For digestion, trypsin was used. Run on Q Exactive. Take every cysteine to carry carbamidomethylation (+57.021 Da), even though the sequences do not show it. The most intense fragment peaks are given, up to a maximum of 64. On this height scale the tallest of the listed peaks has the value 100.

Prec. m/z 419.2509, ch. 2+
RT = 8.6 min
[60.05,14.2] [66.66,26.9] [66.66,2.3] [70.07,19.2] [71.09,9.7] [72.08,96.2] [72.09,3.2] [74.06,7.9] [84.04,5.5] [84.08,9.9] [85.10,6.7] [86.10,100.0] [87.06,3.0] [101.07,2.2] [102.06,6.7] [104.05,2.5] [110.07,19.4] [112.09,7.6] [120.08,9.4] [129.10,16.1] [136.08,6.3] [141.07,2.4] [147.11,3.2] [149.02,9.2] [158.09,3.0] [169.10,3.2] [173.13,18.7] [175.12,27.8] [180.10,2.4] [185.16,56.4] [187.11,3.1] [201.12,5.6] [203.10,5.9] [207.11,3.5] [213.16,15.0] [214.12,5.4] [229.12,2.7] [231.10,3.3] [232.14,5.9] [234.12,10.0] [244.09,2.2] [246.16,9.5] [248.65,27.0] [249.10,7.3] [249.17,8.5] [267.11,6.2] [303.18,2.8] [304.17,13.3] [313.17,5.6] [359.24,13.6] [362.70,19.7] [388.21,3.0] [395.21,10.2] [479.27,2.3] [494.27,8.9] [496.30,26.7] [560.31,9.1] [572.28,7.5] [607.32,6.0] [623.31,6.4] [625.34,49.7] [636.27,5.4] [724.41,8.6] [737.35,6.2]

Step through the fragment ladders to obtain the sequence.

Precursor: m/z 419.2509; charge: 2+; neutral mass: 836.487 Da.

y ladder, starting at 19.018 for water plus a proton, read from the C-terminus:
y1 175.12: +156.10 = R
y2 246.16: +71.04 = A
y3 359.24: +113.08 = L/I
y4 496.30: +137.06 = H
y5 625.34: +129.04 = E
y6 724.41: +99.07 = V
Remaining mass between the last y ion and MH+: 113.08 = L/I

Sequence matched: LVEHIAR (theoretical mass 836.487 Da). The steps do not tell L from I, so the letters chosen there are not shown by the ladders.

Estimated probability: 0.99
Peaks accounted for: immonium V = 72.08, immonium E-H2O = 84.04, immonium L/I = 86.10, immonium E = 102.06, immonium H = 110.07, immonium R-NH3 = 112.09, y1-NH3 = 158.09, y1 = 175.12, a2 = 185.16, int. VE-CO = 201.12, b2 = 213.16, int. VE = 229.12, y2 = 246.16, y4^2+ = 248.65, int. EH-H2O = 249.10, int. EH = 267.11, y5-H2O^2+ = 304.17, y5^2+ = 313.17, y3 = 359.24, y6^2+ = 362.70, y4 = 496.30, y5 = 625.34, y6 = 724.41